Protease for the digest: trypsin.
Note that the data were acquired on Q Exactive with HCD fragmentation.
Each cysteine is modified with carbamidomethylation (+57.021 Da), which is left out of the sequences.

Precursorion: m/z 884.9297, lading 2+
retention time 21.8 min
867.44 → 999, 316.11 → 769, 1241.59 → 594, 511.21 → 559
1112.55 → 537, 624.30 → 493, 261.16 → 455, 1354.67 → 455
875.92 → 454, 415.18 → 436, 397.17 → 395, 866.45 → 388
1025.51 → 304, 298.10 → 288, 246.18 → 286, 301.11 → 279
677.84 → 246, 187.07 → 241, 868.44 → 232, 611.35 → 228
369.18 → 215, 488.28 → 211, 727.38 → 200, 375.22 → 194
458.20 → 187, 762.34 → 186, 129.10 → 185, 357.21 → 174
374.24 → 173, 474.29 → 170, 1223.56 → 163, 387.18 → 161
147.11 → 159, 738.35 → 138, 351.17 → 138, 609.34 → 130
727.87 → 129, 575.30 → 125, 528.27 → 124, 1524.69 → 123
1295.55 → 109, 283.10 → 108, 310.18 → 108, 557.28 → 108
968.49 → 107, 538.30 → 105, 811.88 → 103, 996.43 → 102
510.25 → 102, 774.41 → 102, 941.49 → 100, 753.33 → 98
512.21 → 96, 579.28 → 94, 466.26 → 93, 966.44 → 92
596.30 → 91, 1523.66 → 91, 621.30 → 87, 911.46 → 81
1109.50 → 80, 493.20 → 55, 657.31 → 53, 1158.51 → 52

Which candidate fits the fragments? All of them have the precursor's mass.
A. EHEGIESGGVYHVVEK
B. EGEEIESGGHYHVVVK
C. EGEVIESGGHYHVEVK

EGEVIESGGHYHVEVK, option C.

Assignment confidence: 0.99
Marked peaks:
| m/z | ion |
|---|---|
| 147.11 | y1 |
| 246.18 | y2 |
| 375.22 | y3 |
| 474.29 | y4 |
| 611.35 | y5 |
| 774.41 | y6 |
| 911.46 | y7 |
| 968.49 | y8 |
| 1025.51 | y9 |
| 1112.55 | y10 |
| 1241.59 | y11 |
| 621.30 | y11++ |
| 1354.67 | y12 |
| 677.84 | y12++ |
| 727.38 | y13++ |
| 187.07 | b2 |
| 316.11 | b3 |
| 415.18 | b4 |
| 528.27 | b5 |
| 657.31 | b6 |
| 1158.51 | b11 |
| 1295.55 | b12 |
| 1523.66 | b14 |
| 762.34 | b14++ |
| 811.88 | b15++ |
| 129.10 | y1-H2O |
| 357.21 | y3-H2O |
| 1223.56 | y11-H2O |
| 298.10 | b3-H2O |
| 397.17 | b4-H2O |
| 510.25 | b5-H2O |
| 753.33 | b14-H2O++ |
| 387.18 | a4 |
| 875.92 | parent-H2O++ |